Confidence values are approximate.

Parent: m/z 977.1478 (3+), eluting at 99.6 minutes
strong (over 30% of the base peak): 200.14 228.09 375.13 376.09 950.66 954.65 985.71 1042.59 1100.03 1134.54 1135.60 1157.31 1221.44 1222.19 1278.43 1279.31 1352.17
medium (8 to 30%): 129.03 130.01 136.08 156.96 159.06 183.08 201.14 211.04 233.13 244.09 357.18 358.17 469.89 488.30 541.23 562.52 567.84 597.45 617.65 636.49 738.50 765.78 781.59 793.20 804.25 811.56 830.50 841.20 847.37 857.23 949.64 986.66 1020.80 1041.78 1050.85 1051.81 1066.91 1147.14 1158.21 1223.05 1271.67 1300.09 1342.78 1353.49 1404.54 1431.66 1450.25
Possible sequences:
- NIFLEDDLAWQSLIHPDSSNSALSTR | 0.90
Modified residues: none | Molecular formula: C128H197N35O44 | Precursor mass error: -1.3 ppm | Intensity explained: 43% | Bond coverage: 11 of 25 | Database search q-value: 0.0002 | From protein: 1-phosphatidylinositol 3-phosphate 5-kinase (Pikfyve, Q9Z1T6) | Residues: 263-288 | Organism: Mus musculus | Order not shown by the fragments: N1-I2, A9-W10, S12-I14, P16-R26
Ions assigned:
200.14  a2
1134.54  y11
1278.43  y23 2+
375.13  b3
228.09  b2
985.71  y18 2+
1157.31  y21 2+
1135.60  y11 13C
1221.44  y22 2+
1100.03  y20 2+
1271.67  y12
636.49  y12 2+
159.06  imm W
793.20  y15 2+
857.23  y16 2+
847.37  b7
488.30  b4
211.04  b2-NH3
357.18  b3-H2O
1342.78  y24-H2O 2+
567.84  y11 2+

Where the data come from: The sample comes from Mus musculus. Sample details: strain: Swiss; material: brain synaptic membrane fraction; time: postnatal day 15. The digest was prepared with trypsin. Fragmentation: HCD; instrument: Orbitrap Fusion. Fragment m/z values are accurate only to about 0.5.